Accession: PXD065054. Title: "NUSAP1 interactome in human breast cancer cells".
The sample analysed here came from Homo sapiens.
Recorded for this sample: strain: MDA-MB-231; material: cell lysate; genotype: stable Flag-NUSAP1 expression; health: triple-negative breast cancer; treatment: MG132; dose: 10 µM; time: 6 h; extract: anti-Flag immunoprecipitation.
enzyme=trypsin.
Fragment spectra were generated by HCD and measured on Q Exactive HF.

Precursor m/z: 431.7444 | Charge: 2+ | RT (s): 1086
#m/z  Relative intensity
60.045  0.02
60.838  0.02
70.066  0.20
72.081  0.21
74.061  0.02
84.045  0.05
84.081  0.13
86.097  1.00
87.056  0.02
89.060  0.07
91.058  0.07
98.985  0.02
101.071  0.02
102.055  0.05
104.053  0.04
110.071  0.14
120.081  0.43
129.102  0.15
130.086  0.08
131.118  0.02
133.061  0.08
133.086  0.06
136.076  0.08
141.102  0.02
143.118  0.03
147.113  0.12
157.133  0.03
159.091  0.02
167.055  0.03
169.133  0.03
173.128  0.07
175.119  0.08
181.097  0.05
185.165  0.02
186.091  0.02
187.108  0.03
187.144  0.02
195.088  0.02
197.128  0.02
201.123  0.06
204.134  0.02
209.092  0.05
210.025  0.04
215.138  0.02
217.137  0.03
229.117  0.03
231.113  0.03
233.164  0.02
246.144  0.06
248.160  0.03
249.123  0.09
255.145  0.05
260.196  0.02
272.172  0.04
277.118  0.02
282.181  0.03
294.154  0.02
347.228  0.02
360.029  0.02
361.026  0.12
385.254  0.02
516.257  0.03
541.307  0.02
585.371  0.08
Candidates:
  [Gln->pyro-Glu]-QPLGHVTK - 95%
Formula: C39H63N11O11; Calculated monoisotopic mass: 861.4709 Da; Intensity explained: 55%; Protein match: Nucleolar and spindle-associated protein 1 (NUSAP1, Q9BXS6); Location: 80-87; Protein's organism: Homo sapiens; Neutral mass: 861.474 Da
Annotated peaks: 147.113 (y1+), 248.160 (y2+), 347.228 (y3+), 541.307 (y5+), 209.092 (b2+), 516.257 (b5+), 129.102 (y1-H2O+), 130.086 (y1-NH3+), 84.045 (a1+), 181.097 (a2+), 173.128 (VT-CO internal), 195.088 (GH internal), 201.123 (VT internal), 294.154 (GHV internal), 70.066 (P immonium), 72.081 (V immonium), 74.061 (T immonium), 84.081 (K-NH3 immonium), 86.097 (L/I immonium), 101.071 (Q immonium), 110.071 (H immonium)